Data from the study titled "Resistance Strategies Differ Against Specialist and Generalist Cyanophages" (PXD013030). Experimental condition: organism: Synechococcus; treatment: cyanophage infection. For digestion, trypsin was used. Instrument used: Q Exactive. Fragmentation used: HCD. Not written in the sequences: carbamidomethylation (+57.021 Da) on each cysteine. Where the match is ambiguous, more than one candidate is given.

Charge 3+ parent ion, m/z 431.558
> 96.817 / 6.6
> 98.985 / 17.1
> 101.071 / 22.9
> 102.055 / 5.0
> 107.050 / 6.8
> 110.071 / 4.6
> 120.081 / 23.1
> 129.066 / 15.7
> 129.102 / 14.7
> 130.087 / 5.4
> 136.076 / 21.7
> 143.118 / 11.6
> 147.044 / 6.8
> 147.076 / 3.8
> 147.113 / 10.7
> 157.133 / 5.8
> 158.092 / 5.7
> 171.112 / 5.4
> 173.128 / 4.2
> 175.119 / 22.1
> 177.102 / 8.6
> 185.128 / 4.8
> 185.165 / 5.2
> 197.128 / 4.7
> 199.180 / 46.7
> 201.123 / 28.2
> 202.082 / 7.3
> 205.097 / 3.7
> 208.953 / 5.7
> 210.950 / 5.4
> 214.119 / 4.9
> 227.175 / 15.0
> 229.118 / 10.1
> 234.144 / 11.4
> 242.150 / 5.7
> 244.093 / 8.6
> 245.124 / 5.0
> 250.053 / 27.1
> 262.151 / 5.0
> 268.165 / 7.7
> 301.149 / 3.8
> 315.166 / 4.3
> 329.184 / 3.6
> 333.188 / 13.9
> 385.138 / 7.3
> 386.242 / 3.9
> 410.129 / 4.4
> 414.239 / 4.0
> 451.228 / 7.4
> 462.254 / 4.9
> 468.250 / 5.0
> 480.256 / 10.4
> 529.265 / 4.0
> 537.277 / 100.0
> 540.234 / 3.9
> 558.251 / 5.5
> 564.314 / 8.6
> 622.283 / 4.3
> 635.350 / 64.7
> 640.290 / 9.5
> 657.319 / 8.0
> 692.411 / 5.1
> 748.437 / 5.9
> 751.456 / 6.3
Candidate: GADLSNVVGFASR (high, 99%)
Modified residues: none
Matched peaks: 537.277 y5 | 120.081 immonium F | 101.071 a2 | 175.119 y1 | 129.066 b2 | 333.188 y3 | 480.256 y4 | 640.290 b7-NH3 | 244.093 b3 | 657.319 b7 | 158.092 y1-NH3 | 558.251 b6 | 245.124 y2-NH3 | 262.151 y2 | 315.166 internal-LSN | 301.149 internal-SNV